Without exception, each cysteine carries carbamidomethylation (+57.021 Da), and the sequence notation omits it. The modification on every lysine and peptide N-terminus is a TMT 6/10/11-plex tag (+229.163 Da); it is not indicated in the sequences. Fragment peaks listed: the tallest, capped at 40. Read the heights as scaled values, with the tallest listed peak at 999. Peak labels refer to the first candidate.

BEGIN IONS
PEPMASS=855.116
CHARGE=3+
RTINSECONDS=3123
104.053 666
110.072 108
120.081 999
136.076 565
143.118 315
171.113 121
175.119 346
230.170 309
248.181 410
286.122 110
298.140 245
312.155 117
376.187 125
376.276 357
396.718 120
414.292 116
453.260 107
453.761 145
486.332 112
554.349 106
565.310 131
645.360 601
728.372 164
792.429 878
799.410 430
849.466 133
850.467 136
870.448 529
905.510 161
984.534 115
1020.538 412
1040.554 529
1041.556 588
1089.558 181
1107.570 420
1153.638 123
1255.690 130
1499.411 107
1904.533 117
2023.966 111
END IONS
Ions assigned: imm. F at 120.081, b_5 at 792.429, imm. M at 104.053, b_4 at 645.360, y_10 M+1 at 1041.556, imm. Y at 136.076, y_8 at 870.448, y_10 at 1040.554, y_7 at 799.410, b_8 at 1107.570, b_7 at 1020.538, y_1 at 175.119, internal LG-CO at 143.118, tag ion at 230.170, b_8-H2O at 1089.558, y_6 at 728.372, b_6 at 905.510, y_5 at 565.310, internal FLD at 376.187, y_11 at 1153.638, internal LG at 171.113, b_2 at 414.292
Best candidate: LAACFLDSMATLGLAAYGYGIR, 99%
Elemental formula: C113[13C]4H184N27[15N]O32S2
Theoretical neutral mass: 2562.3177 Da
Share of listed intensity explained: 76%
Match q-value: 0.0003
Stretches of unproven order: L1-A2, A3-C4, M9-T11, G13-L14, G18-I21

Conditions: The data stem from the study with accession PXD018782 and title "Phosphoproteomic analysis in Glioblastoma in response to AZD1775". Organism: Homo sapiens. The peptides come from proteins digested with trypsin. Fragmentation mode: HCD.